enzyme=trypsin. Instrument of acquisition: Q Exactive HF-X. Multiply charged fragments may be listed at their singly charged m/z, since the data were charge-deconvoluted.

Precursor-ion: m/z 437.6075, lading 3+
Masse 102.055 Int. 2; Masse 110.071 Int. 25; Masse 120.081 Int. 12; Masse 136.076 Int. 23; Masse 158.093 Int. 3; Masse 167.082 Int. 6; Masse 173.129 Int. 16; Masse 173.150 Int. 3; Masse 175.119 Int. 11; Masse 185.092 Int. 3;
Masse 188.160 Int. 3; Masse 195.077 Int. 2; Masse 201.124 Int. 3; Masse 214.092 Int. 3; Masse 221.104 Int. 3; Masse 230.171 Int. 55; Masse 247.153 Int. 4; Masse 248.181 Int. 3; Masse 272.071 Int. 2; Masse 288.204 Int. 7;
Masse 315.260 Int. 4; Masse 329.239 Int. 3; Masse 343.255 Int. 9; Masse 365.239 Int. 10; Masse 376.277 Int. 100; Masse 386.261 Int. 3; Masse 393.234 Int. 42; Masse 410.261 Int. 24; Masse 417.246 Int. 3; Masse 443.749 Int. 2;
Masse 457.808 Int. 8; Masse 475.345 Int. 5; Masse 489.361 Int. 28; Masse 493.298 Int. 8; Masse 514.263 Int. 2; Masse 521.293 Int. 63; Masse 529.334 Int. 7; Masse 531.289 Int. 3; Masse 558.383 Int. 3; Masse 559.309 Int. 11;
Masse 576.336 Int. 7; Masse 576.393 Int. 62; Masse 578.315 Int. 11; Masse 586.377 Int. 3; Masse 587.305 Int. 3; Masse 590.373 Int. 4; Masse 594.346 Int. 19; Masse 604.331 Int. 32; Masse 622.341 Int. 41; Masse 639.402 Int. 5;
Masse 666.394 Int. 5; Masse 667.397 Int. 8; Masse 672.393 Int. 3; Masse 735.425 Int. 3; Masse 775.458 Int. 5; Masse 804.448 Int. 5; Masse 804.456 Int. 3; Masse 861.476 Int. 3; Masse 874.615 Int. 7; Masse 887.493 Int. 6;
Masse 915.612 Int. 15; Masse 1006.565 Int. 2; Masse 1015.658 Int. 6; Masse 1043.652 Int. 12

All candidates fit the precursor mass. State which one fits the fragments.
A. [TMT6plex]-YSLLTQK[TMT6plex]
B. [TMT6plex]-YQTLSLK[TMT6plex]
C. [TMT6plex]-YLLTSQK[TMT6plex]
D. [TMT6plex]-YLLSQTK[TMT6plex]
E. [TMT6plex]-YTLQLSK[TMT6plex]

(B)
b and y ions with a match: 2 for A, 7 for B, 2 for C, 2 for D and 4 for E.

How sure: 99%
Peak annotations:
| m/z | ion |
|---|---|
| 376.277 | y1 |
| 489.361 | y2 |
| 576.393 | y3 |
| 393.234 | b1 |
| 521.293 | b2 |
| 622.341 | b3 |
| 735.425 | b4 |
| 558.383 | y3-H2O |
| 604.331 | b3-H2O |
| 804.448 | b5-H2O |
| 365.239 | a1 |
| 493.298 | a2 |
| 594.346 | a3 |
| 173.129 | int(LS-CO) |
| 201.124 | int(LS) |
| 136.076 | imm. Y |
| 230.171 | whole tag |